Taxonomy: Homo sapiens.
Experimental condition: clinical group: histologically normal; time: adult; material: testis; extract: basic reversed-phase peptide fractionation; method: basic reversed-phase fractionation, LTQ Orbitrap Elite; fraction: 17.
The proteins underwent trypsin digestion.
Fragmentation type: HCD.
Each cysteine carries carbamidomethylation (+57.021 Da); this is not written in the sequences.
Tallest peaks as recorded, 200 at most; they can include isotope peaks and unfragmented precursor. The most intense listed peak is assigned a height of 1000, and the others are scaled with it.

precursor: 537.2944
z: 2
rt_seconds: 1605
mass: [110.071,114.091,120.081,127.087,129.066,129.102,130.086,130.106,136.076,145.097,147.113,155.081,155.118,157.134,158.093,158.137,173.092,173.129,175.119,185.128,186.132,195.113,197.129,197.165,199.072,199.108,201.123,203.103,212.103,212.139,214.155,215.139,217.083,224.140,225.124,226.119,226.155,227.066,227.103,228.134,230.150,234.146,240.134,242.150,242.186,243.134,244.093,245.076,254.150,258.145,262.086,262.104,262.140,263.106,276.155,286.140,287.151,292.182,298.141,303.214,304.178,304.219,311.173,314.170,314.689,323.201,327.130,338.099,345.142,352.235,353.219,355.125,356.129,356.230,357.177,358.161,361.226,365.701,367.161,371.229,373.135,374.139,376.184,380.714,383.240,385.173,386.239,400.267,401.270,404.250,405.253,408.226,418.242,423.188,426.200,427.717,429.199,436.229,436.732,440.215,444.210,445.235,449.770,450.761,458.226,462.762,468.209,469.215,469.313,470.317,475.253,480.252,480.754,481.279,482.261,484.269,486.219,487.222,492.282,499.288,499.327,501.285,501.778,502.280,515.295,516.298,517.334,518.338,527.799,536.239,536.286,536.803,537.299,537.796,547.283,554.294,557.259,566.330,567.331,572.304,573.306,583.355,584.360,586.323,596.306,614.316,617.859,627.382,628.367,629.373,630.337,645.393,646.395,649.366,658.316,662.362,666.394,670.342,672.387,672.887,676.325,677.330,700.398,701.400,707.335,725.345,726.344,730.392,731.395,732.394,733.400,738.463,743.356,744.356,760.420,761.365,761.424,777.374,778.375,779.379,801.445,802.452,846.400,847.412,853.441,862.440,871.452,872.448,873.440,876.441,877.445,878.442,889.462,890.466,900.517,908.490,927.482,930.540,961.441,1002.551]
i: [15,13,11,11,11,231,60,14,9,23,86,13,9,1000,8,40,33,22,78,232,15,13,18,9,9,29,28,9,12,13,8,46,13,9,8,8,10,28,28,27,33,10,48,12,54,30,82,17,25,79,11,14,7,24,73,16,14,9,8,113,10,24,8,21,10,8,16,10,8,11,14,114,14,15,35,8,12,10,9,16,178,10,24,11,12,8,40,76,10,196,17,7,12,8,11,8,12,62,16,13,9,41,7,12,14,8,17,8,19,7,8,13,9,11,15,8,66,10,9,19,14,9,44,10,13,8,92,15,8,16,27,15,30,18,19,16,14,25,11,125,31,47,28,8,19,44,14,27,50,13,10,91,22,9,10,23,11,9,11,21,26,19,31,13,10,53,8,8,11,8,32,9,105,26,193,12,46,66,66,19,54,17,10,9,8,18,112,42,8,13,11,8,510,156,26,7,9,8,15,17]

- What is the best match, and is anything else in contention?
  AIEDQLKEK [near certain]

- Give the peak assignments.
  * 147.113 = y1
* 276.155 = y2
* 404.250 = y3
* 517.334 = y4
* 645.393 = y5
* 323.201 = y5^2
* 760.420 = y6
* 380.714 = y6^2
* 889.462 = y7
* 445.235 = y7^2
* 1002.551 = y8
* 501.778 = y8^2
* 185.128 = b2
* 314.170 = b3
* 429.199 = b4
* 557.259 = b5
* 670.342 = b6
* 927.482 = b8
* 129.102 = y1-H2O
* 130.086 = y1-NH3
* 258.145 = y2-H2O
* 386.239 = y3-H2O
* 499.327 = y4-H2O
* 627.382 = y5-H2O
* 628.367 = y5-NH3
* 314.689 = y5-NH3^2
* 871.452 = y7-H2O
* 436.229 = y7-H2O^2
* 157.134 = a2
* 537.299 = p^2
* 214.155 = int QL-CO
* 215.139 = int IE-CO
* 217.083 = int ED-CO
* 225.124 = int IE-H2O
* 227.066 = int ED-H2O
* 242.150 = int QL
* 242.186 = int LK
* 243.134 = int IE
* 244.093 = int DQ
* 245.076 = int ED
* 353.219 = int LKE-H2O
* 355.125 = int EDQ-H2O
* 357.177 = int DQL
* 358.161 = int IED
* 371.229 = int LKE
* 373.135 = int EDQ
* 486.219 = int IEDQ
* 499.288 = int QLKE
* 130.106 = y1-H2O M+1
* 158.137 = a2 M+1
* 186.132 = b2 M+1
* 356.129 = int EDQ-H2O M+1
* 374.139 = int EDQ M+1
* 405.253 = y3 M+1
* 436.732 = y7-H2O^2 M+1
* 487.222 = int IEDQ M+1
* 502.280 = y8^2 M+1
* 518.338 = y4 M+1
* 537.796 = p^2 M+1
* 629.373 = y5-NH3 M+1
* 646.395 = y5 M+1
* 761.424 = y6 M+1
* 872.448 = y7-H2O M+1
* 890.466 = y7 M+1

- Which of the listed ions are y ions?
  y1, y2, y3, y4, y5, y6, y7 and y8.

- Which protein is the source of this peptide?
  Deubiquitinase OTUD6B (OTUD6B, Q8N6M0), residues 162 to 170.

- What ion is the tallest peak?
  The signal at m/z 157.134 is annotated a2: the first 2 residues (AI), charge 1+, minus CO.